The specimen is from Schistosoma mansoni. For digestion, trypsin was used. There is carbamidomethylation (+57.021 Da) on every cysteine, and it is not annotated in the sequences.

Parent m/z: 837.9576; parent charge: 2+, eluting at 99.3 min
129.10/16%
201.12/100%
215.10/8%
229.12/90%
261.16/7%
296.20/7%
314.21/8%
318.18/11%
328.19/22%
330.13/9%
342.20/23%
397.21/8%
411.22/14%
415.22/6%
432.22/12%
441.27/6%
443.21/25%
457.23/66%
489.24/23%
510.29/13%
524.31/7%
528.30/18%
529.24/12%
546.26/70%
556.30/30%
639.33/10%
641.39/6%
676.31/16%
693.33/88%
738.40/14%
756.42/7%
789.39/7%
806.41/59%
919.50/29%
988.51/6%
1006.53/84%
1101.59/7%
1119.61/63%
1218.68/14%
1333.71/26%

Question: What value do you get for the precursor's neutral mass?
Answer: That works out to 1673.901 Da: (m/z − 1.00728) × 2.

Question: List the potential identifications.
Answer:
  DIIDVLSLLFGGNGNK [high, 99%]

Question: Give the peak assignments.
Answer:
* 129.10 = y1-H2O
* 201.12 = a2
* 215.10 = internal DV
* 229.12 = b2
* 261.16 = y2
* 314.21 = a3
* 318.18 = y3
* 328.19 = internal IDV
* 342.20 = b3
* 415.22 = internal DVLS
* 432.22 = y4
* 441.27 = internal IIDV
* 457.23 = b4
* 489.24 = y5
* 528.30 = a5
* 529.24 = y6-NH3
* 546.26 = y6
* 556.30 = b5
* 676.31 = y7-NH3
* 693.33 = y7
* 738.40 = b7-H2O
* 756.42 = b7
* 789.39 = y8-NH3
* 806.41 = y8
* 919.50 = y9
* 1006.53 = y10
* 1119.61 = y11
* 1218.68 = y12
* 1333.71 = y13

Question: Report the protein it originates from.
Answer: Uncharacterized protein (A0A3Q0KQX7), residues 23 to 38.

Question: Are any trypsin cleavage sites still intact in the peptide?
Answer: No missed sites.

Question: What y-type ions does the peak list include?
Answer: y2, y3, y4, y5, y6, y7, y8, y9, y10, y11, y12 and y13.